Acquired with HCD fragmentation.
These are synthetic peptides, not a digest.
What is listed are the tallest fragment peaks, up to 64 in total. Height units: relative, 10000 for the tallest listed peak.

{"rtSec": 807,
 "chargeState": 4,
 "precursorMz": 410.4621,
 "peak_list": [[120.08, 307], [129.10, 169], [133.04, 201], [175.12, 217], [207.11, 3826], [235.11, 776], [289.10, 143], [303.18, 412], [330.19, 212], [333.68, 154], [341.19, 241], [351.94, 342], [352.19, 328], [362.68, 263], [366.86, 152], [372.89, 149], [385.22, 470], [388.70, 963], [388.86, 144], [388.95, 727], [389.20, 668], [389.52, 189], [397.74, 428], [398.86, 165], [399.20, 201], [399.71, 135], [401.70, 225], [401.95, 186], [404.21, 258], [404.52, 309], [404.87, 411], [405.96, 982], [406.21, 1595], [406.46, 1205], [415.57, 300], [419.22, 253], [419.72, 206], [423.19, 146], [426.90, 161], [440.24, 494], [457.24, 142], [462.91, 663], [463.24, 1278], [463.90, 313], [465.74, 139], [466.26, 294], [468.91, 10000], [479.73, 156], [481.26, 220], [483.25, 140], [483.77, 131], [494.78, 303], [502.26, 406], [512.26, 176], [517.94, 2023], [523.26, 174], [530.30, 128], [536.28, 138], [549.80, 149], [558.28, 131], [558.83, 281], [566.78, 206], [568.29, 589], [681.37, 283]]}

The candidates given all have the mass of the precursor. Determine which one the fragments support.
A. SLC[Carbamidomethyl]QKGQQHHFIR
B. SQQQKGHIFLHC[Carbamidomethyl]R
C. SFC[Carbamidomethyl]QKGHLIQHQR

(C)
Match counts for b and y ions: 6 for A, 3 for B and 19 for C.

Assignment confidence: 99%
Ion assignments:
468.91 → y11+++
207.11 → a2
517.94 → y12+++
406.21 → prec-NH3++++
406.46 → prec-NH3++++ 13C
405.96 → prec-H2O++++
388.70 → y12++++
235.11 → b2
388.95 → y12++++ 13C
568.29 → y4
440.24 → y3
397.74 → y6++
303.18 → y2
351.94 → y11++++
352.19 → y11++++ 13C
120.08 → immonium F
494.78 → y8++
415.57 → y10+++
466.26 → y7++
681.37 → y5
558.83 → y9++
341.19 → y5++
175.12 → y1
330.19 → y8+++
133.04 → immonium C(cam)
479.73 → b8++
372.89 → y9+++
423.19 → b7++
289.10 → C[Carbamidomethyl]Q internal
536.28 → b9++